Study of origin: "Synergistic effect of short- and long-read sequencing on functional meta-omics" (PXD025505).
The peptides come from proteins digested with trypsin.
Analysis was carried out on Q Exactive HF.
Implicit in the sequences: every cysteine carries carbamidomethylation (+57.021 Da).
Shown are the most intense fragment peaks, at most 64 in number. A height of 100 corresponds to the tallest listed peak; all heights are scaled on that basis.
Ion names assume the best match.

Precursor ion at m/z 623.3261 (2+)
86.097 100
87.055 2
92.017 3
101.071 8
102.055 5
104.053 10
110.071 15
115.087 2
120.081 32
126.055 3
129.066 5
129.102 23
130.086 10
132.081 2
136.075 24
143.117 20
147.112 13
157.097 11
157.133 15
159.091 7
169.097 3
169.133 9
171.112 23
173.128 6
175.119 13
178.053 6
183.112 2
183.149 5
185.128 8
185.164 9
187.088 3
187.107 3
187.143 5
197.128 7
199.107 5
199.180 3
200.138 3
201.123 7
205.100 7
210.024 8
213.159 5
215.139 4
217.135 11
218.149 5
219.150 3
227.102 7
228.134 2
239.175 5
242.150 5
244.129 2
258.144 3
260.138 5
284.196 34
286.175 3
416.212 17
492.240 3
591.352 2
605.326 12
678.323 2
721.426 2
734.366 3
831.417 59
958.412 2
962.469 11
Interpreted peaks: 175.12 [y1]; 492.24 [y4]; 605.33 [y5]; 734.37 [y6]; 831.42 [y7]; 416.21 [y7(2+)]; 171.11 [b2]; 284.20 [b3]; 143.12 [a2]; 173.13 [internal LS-CO]; 183.11 [internal LS-H2O]; 199.11 [internal PE-CO]; 201.12 [internal LS]; 227.10 [internal PE]; 86.10 [immonium L/I]; 102.06 [immonium E]; 104.05 [immonium M]
Peptide call: GILMPELSTER
Probability correct: 90%
PTMs: none
Molecular formula: C53H92N14O18S
Theoretical neutral mass: 1244.6435 Da
Intensity explained: 50%
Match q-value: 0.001
Neutral mass: 1244.638 Da